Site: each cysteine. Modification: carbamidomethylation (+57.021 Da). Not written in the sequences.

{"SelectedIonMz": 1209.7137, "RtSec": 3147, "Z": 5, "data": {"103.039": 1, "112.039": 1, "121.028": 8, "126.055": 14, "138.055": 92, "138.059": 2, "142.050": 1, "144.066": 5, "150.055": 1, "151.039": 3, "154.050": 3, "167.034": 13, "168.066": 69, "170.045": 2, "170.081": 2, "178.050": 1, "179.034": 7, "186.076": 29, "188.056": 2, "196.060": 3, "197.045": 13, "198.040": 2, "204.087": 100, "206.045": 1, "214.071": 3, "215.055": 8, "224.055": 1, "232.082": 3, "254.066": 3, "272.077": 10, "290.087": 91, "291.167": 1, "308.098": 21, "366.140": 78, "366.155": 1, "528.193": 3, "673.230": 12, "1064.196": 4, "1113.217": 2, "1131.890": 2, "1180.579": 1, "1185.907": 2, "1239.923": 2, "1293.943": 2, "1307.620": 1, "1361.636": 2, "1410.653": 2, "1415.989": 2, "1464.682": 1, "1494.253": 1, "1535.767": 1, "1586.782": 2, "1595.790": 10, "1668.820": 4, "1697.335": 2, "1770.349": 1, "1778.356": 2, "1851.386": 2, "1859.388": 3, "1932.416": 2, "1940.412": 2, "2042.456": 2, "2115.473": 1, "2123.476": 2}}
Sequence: unidentified
Measured neutral mass: 6043.532 Da

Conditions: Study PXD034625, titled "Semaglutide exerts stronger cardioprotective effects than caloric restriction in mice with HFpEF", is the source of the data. Material from Mus musculus was analysed. Aged female mice were fed a high-fat diet with angiotensin II infusion to model HFpEF, then treated with semaglutide, vehicle or pair feeding, and compared with chow controls. Left ventricle and plasma proteomes were measured. Sample details: material: blood plasma. Proteins were proteolysed with trypsin. Fragmented using HCD.